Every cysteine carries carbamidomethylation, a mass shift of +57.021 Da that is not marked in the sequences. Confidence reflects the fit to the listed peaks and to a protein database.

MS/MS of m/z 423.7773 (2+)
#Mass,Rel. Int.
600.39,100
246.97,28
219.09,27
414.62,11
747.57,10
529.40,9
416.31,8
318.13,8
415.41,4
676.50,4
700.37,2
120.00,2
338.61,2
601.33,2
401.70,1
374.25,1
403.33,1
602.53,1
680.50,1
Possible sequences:
1) VFALGIVK (confidence 99%)
PTMs: none
Intensity explained: 93%
Backbone bonds with an ion: 6 of 7
From protein: Aminopyrimidine aminohydrolase (tenA, A0A136WI61)
Residues: 54-61
Observed mass: 845.540 Da
Residues whose order the peaks leave open: G5-I6
Marked peaks: y6 = 600.39, b2 = 246.97, a2 = 219.09, precursor-H2O^2+ = 414.62, y7 = 747.57, y5 = 529.40, y4 = 416.31, b3 = 318.13, b7 = 700.37, imm. F = 120.00, b6 = 601.33

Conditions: Organisms in this study: Acetobacterium wieringae and Anaerotignum neopropionicum DSM 3847. Experimental condition: strain: Acetobacterium wieringae strain JM + Anaerotignum neopropionicum DSM 3847; material: cell pellet; treatment: carbon monoxide with 20 mM acetate; medium: basal medium with 1 mM formate, 0.1 g/L yeast extract, 20 mM acetate, CO/N2/CO2 (50:30:20) headspace; time: day 15; extract: SDS lysate, in-gel trypsin digest; fraction: gel slice 3. The protease here was trypsin. Setup: LTQ Orbitrap, CID. MS2 resolution: low (0.5 m/z tolerance).